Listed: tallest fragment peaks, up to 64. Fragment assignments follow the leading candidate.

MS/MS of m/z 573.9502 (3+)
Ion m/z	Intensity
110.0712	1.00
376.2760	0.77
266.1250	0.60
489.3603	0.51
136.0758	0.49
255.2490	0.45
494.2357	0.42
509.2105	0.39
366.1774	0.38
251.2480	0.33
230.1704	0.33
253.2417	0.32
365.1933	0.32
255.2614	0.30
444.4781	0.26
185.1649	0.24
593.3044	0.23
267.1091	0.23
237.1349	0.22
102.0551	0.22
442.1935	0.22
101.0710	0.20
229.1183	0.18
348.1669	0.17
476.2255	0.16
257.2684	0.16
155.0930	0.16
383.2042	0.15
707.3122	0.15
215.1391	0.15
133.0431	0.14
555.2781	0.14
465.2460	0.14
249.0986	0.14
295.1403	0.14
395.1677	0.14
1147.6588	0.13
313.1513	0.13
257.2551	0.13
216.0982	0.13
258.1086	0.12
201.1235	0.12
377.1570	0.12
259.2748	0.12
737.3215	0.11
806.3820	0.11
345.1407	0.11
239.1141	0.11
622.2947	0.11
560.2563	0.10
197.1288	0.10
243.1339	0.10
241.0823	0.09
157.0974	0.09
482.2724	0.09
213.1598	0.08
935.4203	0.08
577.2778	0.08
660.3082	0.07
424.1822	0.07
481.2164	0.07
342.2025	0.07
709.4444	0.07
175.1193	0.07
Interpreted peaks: 376.2760 is y1+; 489.3603 is y2+; 709.4444 is y4+; 267.1091 is b2+; 395.1677 is b3+; 509.2105 is b4+; 622.2947 is b5+; 737.3215 is b6+; 249.0986 is b2-H2O+; 377.1570 is b3-H2O+; 239.1141 is a2+; 481.2164 is a4+; 101.0710 is imm(Q); 102.0551 is imm(E); 110.0712 is imm(H); 133.0431 is imm(C(cam)); 136.0758 is imm(Y); 230.1704 is cleaved tag
Rank 1: HEQNIDC[Carbamidomethyl]GGGYIK[TMT6plex] - 0.99
Error: +2.2 ppm; Explained intensity: 39%; Bond coverage: 8 of 12; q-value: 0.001; Residues whose order the peaks leave open: H1-E2, C7-G9, G10-Y11

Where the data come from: The sample originates from Cyprinodon variegatus. Sample details: run type: fraction series; material: liver; sex: male; TMT mix: 5 ethinyl estradiol 100 ng/L pools and 5 solvent control (DMSO) pools; time: 7 days exposure. Digest: trypsin. Acquired on LTQ Orbitrap Elite.